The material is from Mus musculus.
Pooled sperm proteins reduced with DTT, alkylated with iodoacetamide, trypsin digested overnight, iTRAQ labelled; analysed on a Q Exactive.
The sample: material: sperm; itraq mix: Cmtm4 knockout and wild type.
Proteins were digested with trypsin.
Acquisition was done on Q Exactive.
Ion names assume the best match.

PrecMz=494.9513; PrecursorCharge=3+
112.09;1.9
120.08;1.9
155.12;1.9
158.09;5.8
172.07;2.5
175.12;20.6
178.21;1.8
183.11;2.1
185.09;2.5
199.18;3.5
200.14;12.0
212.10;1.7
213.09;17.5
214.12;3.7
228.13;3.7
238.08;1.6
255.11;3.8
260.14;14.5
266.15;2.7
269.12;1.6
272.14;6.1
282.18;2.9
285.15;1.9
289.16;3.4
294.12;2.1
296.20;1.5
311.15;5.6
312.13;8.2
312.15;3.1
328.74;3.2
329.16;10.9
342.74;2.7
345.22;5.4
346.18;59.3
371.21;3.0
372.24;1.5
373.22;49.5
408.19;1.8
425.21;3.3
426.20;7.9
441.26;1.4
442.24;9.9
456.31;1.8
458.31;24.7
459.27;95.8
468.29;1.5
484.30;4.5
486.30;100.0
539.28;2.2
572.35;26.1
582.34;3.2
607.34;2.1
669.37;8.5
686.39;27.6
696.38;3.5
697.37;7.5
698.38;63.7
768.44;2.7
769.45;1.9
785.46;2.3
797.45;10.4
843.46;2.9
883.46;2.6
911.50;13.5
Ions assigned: 486.30 b3 | 459.27 y4 | 698.38 b5 | 346.18 y3 | 373.22 b2 | 686.39 y6 | 572.35 y5 | 458.31 a3 | 175.12 y1 | 213.09 int(PD) | 260.14 b1 | 911.50 b7 | 200.14 int(NI-CO) | 329.16 y3-NH3 | 797.45 b6 | 442.24 y4-NH3 | 669.37 y6-NH3 | 426.20 int(PDVN) | 272.14 y2-NH3 | 158.09 y1-NH3 | 345.22 a2 | 228.13 int(NI) | 214.12 int(VN) | 289.16 y2 | 312.15 int(PDV) | 768.44 y7-NH3 | 883.46 y8-NH3 | 185.09 int(PD-CO) | 172.07 int(GN) | 785.46 y7 | 539.28 int(PDVNI) | 112.09 immonium R-NH3 | 769.45 a6 | 285.15 int(IGN) | 468.29 b3-H2O | 441.26 y4-H2O
Match: [iTRAQ4plex]-DLLPDVNIIGNR [99%]
Calculated mass: 1481.8324 Da
Explained intensity: 88%
Organism: Mus musculus
Order not fixed by the main ion series: P4-D5